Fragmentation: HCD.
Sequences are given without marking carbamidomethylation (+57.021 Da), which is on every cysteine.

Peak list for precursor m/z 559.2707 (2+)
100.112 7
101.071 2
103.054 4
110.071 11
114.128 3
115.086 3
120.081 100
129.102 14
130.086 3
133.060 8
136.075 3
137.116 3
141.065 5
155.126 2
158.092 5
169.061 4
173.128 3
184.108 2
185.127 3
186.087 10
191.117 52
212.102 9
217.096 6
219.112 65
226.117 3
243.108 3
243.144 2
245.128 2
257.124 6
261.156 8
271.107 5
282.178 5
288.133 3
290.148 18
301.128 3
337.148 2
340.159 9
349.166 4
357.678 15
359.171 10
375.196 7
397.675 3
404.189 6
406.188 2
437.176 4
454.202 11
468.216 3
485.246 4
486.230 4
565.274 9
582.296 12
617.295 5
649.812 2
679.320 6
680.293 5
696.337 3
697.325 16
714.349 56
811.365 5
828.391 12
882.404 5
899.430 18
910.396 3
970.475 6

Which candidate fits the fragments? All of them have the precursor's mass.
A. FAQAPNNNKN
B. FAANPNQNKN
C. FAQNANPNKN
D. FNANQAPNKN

B
Matched b and y ions by option: 6 for A, 12 for B, 6 for C and 4 for D.

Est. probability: 99%
Peak assignments: 133.060 is y1 +N, 261.156 is y2 +K, 375.196 is y3 +N, 617.295 is y5 +NQ, 714.349 is y6 +P, 357.678 is y6(2+), 828.391 is y7 +N, 899.430 is y8 +A, 970.475 is y9 +A, 219.112 is b2 +FA, 290.148 is b3 +A, 404.189 is b4 +N, 243.144 is y2-H2O, 485.246 is y4-H2O, 486.230 is y4-NH3, 697.325 is y6-NH3, 349.166 is y6-NH3(2+), 811.365 is y7-NH3, 406.188 is y7-NH3(2+), 882.404 is y8-NH3, 191.117 is a2, 158.092 is internal AN-CO, 184.108 is internal NP-CO, 186.087 is internal AN, 212.102 is internal NP, 243.108 is internal NQ, 257.124 is internal AAN, 340.159 is internal PNQ, 454.202 is internal NPNQ, 582.296 is internal PNQNK, 101.071 is Q immonium, 120.081 is F immonium